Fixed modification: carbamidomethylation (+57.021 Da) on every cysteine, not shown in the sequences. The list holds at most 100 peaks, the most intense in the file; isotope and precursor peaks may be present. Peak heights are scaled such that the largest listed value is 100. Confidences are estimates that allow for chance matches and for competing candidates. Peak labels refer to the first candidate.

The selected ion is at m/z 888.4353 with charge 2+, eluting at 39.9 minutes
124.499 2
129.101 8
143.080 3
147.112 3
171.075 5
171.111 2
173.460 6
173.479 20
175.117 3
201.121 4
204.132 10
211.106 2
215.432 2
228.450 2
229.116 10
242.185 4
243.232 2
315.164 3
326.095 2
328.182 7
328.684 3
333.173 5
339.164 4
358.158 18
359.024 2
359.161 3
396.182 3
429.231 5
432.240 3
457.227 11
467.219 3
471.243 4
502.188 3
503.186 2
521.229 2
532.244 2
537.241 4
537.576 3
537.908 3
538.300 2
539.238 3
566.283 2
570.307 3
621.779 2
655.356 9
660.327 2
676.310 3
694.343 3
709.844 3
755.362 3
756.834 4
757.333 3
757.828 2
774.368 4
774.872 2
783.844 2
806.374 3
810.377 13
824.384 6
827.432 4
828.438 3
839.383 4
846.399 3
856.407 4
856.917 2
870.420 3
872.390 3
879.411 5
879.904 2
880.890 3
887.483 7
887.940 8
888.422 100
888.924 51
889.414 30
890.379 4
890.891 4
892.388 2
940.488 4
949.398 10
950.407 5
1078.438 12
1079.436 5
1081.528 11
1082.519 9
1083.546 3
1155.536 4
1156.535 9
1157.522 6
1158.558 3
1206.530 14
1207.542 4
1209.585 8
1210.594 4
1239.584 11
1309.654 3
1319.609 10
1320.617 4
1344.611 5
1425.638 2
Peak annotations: y1 147.112; y2 204.132; y3 333.173; y4 432.240; y6 676.310; y8 892.388; y9 949.398; y10 1078.438; y11 1206.530; y12 1319.609; y12^2+ 660.327; y13^2+ 709.844; y14^2+ 774.368; b2 229.116; b3 358.158; b4 457.227; b5 570.307; b7 827.432; b12 1344.611; y1-H2O 129.101; y3-H2O 315.164; b2-H2O 211.106; b13-H2O 1425.638; b15-H2O^2+ 806.374; a2 201.121; a4 429.231; precursor-H2O^2+ 879.411; precursor^2+ 888.422; EEVL internal 471.243; b3 M+1 359.161; y14^2+ M+1 774.872; b7 M+1 828.438; precursor^2+ M+1 888.924; y9 M+1 950.407; y10 M+1 1079.436; y11 M+1 1207.542; y12 M+1 1320.617
Best candidate: VEEVLKEGTDEDVEGK, 0.99
PTMs: none; Formula: C74H122N18O32; Calculated mass: 1774.8473 Da; Precursor error: +4.9 ppm; Bonds covered: 12 of 15; Order taken from the database: V1-E2, T9-D10, E11-D12

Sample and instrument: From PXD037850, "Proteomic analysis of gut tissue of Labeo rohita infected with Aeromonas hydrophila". The sample was sourced from Labeo rohita. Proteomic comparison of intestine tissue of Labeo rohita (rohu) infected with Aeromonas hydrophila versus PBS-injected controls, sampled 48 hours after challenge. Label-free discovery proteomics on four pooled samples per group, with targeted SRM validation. Conditions of this sample: material: intestine tissue; treatment: vehicle (PBS injection); time: 48 hours post infection. Digestion protease: trypsin. The measurements used Orbitrap Fusion as the mass spectrometer and HCD for fragmentation.